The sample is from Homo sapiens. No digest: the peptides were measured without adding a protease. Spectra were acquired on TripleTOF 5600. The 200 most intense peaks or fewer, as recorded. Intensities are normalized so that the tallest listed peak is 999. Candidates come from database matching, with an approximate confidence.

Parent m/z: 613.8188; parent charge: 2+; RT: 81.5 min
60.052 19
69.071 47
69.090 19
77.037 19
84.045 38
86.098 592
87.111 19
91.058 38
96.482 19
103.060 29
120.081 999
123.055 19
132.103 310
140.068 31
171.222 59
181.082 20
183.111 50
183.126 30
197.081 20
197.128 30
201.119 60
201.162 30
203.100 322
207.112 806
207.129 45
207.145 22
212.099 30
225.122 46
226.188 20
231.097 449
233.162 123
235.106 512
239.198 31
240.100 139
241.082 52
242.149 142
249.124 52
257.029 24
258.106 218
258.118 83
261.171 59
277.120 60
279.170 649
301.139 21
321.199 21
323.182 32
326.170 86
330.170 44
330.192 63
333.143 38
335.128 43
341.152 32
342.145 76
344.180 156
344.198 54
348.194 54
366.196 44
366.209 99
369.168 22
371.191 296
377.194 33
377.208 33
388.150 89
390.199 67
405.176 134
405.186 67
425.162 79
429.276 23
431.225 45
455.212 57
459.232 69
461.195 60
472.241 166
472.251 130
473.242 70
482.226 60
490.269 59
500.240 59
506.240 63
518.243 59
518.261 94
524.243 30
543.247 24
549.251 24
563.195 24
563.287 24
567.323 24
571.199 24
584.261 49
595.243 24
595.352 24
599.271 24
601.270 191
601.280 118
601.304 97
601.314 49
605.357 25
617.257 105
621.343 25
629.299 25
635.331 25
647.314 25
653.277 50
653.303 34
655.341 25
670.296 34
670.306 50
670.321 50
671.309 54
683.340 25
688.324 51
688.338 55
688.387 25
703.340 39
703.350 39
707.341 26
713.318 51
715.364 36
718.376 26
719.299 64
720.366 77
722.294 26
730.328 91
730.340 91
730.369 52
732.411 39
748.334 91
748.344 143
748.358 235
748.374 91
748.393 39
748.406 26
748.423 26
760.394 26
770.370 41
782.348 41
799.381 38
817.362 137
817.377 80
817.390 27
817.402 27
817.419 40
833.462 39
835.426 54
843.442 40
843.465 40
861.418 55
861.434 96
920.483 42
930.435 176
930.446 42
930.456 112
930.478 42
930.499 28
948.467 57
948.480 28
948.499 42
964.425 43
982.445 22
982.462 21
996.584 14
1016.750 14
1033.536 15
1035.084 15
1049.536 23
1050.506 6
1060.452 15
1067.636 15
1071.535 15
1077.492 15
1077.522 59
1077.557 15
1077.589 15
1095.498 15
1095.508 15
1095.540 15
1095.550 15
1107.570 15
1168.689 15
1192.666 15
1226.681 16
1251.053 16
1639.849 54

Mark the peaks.
y(1) 132.103
y(2) 279.170
y(3) 366.196
b(2) 231.097
b(3) 344.180
b(4) 472.241
b(5) 601.280
b(6) 748.358
b(7) 861.434
b(8) 948.467
b(9) 1095.540
y(3)-H2O 348.194
y(9)-H2O 1107.570
b(3)-H2O 326.170
b(4)-NH3 455.212
b(5)-NH3 584.261
b(6)-H2O 730.340
b(8)-H2O 930.456
b(9)-H2O 1077.522
a(2) 203.100
a(8) 920.483
int. IS-H2O 183.111
int. IS 201.119
int. SF-CO 207.112
int. SF 235.106
int. QE-H2O 240.100
int. IQ 242.149
int. EF-CO 249.124
int. QE 258.106
int. EF 277.120
int. EIQ 371.191
int. EFI 390.199
int. QEF 405.176
int. EIQE 500.240
int. IQEF 518.261
Imm-E-H2O 84.045
Imm-L/I 86.098
Imm-F 120.081
b(4) 13C 473.242

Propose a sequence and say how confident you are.
1. TEIQEFISFI (prob. 99%)

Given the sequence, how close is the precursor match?
Theoretical m/z 613.8188; mass error 0.0 ppm.

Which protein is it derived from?
DNA-dependent protein kinase catalytic subunit (PRKDC, P78527), residues 3136 to 3145.

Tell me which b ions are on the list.
b2, b3, b4, b5, b6, b7, b8 and b9.